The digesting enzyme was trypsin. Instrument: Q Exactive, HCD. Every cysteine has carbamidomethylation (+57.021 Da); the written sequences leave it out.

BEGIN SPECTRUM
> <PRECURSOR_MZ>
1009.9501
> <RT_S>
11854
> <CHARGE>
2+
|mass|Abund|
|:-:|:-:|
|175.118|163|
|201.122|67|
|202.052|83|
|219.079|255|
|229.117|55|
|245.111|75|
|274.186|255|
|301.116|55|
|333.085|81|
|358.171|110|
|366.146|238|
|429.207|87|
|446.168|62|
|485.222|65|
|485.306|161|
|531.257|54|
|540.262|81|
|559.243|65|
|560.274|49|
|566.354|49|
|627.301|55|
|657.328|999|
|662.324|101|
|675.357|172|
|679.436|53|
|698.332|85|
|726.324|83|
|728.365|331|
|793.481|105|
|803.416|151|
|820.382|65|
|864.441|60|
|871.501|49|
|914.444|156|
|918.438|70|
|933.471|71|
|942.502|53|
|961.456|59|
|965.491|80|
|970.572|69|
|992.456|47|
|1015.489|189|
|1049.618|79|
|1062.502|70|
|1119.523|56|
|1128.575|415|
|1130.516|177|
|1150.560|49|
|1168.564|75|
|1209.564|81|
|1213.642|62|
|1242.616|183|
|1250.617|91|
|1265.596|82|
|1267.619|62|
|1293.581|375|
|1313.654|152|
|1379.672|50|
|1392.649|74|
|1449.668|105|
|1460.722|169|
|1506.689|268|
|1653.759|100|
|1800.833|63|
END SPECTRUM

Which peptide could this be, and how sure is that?
AM[Oxidation]FFGGVYDTWAPGGGDVR
Reliability: 99%

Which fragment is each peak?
{"y1": 175.118, "b2": 219.079, "y2": 274.186, "b3": 366.146, "y4-NH3": 429.207, "y6": 560.274, "y7": 657.328, "b7-CH4SO": 662.324, "a7": 698.332, "b7": 726.324, "y8": 728.365, "y9": 914.444, "y10": 1015.489, "y11": 1130.516, "y12": 1293.581, "y13": 1392.649, "y14": 1449.668, "y15": 1506.689, "y16": 1653.759, "y17": 1800.833}